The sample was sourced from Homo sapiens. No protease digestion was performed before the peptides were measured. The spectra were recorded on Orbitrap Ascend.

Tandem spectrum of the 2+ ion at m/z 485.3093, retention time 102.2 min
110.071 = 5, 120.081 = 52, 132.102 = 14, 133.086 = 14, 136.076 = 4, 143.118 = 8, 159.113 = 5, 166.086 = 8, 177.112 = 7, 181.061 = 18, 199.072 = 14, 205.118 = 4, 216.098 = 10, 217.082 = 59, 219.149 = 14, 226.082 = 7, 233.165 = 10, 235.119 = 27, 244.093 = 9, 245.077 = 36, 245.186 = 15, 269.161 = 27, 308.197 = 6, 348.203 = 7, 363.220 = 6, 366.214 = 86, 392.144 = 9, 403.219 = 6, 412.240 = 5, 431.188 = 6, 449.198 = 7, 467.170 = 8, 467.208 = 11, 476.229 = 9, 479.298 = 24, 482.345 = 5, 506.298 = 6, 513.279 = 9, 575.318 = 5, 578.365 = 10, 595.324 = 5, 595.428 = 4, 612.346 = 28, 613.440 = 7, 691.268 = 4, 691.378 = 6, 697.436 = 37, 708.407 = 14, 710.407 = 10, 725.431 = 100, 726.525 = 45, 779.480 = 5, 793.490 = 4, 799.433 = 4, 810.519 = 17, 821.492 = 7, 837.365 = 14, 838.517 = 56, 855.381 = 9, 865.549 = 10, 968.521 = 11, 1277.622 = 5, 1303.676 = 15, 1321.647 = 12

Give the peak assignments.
{"b_6": 725.431, "b_7": 838.517, "y_6": 726.525, "a_6": 697.436, "b_5": 612.346, "a_7": 810.519, "y_2": 245.186, "b_6-NH3": 708.407, "y_1": 132.102, "a_2": 216.098, "b_2": 244.093, "b_4": 513.279, "b_7-NH3": 821.492, "y_5": 613.440, "b_2-H2O": 226.082, "b_6++": 363.220, "b_5-NH3": 595.324, "internal LRVL": 482.345}

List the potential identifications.
NELRVLLL, probability 0.99

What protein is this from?
CAP-Gly domain-containing linker protein 2 (CLIP2, Q9UDT6), residues 910 to 917.

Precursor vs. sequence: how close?
The mass error is +2.2 ppm, as the calculated m/z is 485.3082.

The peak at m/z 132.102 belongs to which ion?
At m/z 132.102 the ion is y_1, which denotes the last residue (L), charge 1+.

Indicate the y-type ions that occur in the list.
y1, y2, y5 and y6.